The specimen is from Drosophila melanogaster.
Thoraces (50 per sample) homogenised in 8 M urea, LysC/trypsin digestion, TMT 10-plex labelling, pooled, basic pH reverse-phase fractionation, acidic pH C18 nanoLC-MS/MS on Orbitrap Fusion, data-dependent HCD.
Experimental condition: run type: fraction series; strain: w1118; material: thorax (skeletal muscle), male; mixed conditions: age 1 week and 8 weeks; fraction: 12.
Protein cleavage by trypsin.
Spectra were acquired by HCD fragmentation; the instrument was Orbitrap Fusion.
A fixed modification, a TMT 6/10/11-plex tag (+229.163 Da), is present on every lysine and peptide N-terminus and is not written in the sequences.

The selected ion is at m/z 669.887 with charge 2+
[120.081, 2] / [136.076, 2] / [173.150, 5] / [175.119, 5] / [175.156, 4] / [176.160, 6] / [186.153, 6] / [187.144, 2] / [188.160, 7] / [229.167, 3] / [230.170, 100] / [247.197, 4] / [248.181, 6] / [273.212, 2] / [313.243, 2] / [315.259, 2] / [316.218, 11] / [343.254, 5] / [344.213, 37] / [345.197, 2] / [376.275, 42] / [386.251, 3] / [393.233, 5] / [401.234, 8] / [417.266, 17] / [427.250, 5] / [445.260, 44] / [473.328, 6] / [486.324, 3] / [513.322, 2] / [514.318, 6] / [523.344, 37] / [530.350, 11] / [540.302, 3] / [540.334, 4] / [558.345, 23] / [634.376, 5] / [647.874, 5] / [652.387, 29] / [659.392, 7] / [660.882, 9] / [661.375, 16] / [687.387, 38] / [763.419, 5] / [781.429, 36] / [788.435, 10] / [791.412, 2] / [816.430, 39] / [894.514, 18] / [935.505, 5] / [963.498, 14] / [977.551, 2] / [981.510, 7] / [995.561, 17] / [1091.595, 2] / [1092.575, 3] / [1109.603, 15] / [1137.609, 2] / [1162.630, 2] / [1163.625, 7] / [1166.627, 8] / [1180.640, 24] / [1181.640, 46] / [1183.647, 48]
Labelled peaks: 376.275 (y1 +K) | 523.344 (y2 +F) | 652.387 (y3 +E) | 781.429 (y4 +E) | 894.514 (y5 +I) | 995.561 (y6 +T) | 344.213 (b1 +N) | 445.260 (b2 +T) | 558.345 (b3 +I) | 687.387 (b4 +E) | 816.430 (b5 +E) | 963.498 (b6 +F) | 634.376 (y3-18) | 763.419 (y4-18) | 977.551 (y6-18) | 427.250 (b2-18) | 540.334 (b3-18) | 316.218 (a1) | 417.266 (a2) | 530.350 (a3) | 659.392 (a4) | 788.435 (a5) | 935.505 (a6) | 660.882 (prec-18^2+) | 661.375 (prec-17^2+) | 120.081 (F immonium) | 230.170 (tag ion)
Possible identities:
  NTIEEFK, 99%
Elemental formula: C55[13C]8H101N11[15N]2O18; Intensity explained: 68%; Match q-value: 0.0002; Protein match: Ubiquitin-like modifier-activating enzyme ATG7 (Atg7, Q7JY94); Location: 85-91; Neutral mass: 1337.759 Da; Order not fixed by the main ion series: none